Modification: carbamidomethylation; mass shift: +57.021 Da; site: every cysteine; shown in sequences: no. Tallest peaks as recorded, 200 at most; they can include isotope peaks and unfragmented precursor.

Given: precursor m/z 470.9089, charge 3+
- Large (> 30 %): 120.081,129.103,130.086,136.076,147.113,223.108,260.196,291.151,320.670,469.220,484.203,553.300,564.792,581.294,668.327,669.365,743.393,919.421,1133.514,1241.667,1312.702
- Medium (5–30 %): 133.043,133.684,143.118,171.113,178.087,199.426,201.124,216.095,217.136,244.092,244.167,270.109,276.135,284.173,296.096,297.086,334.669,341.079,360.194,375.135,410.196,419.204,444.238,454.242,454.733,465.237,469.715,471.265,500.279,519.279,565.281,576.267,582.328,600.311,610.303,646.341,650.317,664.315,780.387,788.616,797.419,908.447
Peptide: RWTHSPGDVDLK (firm)
Modified residues: none
Calculated mass: 1409.7052 Da
Mass error: -0.2 ppm
Explained intensity: 48%
Protein: Protein patched (LOC113501710, A0A7E5WDB8)
Residues: 883-894
Order taken from the database: R1-T3, G7-D8, V9-D10
Ions assigned:
* 129.103 = y1-H2O+
* 130.086 = y1-NH3+
* 147.113 = y1+
* 260.196 = y2+
* 270.109 = internal PGD
* 291.151 = b4++
* 334.669 = b5++
* 444.238 = b3+
* 465.237 = parent-NH3+++
* 469.220 = b8++
* 484.203 = internal PGDVD
* 553.300 = a4+
* 576.267 = b10++
* 581.294 = b4+
* 646.341 = y6+
* 650.317 = b5-H2O+
* 668.327 = b5+
* 743.393 = y7+
* 919.421 = b8-H2O+
* 1133.514 = b10-H2O+

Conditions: Organisms in this study: Spodoptera frugiperda and Trichoplusia ni. Protein digestion was performed with trypsin. Processing: isotope clusters collapsed and converted to charge 1; other peaks left as measured.